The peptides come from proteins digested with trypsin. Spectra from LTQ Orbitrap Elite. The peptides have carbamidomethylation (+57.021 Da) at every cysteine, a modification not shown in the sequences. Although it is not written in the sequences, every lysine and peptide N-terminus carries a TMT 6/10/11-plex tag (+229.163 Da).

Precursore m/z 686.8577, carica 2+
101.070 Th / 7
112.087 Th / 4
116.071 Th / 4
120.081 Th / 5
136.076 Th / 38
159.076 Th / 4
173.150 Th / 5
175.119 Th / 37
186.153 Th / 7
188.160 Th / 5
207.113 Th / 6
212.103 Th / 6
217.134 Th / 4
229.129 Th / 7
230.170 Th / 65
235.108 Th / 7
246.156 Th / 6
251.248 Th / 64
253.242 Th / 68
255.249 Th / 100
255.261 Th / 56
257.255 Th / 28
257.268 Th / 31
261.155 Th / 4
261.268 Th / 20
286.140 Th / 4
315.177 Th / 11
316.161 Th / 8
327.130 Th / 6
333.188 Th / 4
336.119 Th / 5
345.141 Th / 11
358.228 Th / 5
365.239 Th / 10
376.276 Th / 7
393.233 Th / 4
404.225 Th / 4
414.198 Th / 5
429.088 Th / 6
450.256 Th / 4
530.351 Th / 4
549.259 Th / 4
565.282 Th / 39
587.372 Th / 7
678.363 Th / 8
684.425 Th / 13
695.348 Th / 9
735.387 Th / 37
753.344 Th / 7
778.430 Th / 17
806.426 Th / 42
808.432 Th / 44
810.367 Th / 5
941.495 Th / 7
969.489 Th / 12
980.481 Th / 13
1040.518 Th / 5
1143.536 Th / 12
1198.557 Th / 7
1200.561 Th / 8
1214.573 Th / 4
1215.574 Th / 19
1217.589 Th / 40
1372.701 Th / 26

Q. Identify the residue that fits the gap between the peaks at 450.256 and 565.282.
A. For a gap of 115.026, the match is aspartate (D), with residue mass 115.027.

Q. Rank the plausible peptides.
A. YGDLGAYASAR, probability 99%

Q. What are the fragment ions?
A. 112.087 immonium R-NH3, 136.076 immonium Y, 175.119 y1, 229.129 y2-NH3, 230.170 whole tag, 246.156 y2, 286.140 int(GDL), 315.177 y3-H2O, 316.161 y3-NH3, 333.188 y3, 365.239 a1, 393.233 b1, 404.225 y4, 450.256 b2, 565.282 b3, 678.363 b4, 695.348 y7, 735.387 b5, 778.430 a6, 806.426 b6, 808.432 y8, 941.495 a7, 969.489 b7, 980.481 y10, 1040.518 b8, 1372.701 p

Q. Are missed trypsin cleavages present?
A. The peptide contains none.

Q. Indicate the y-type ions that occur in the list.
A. y1, y2, y3, y4, y7, y8 and y10.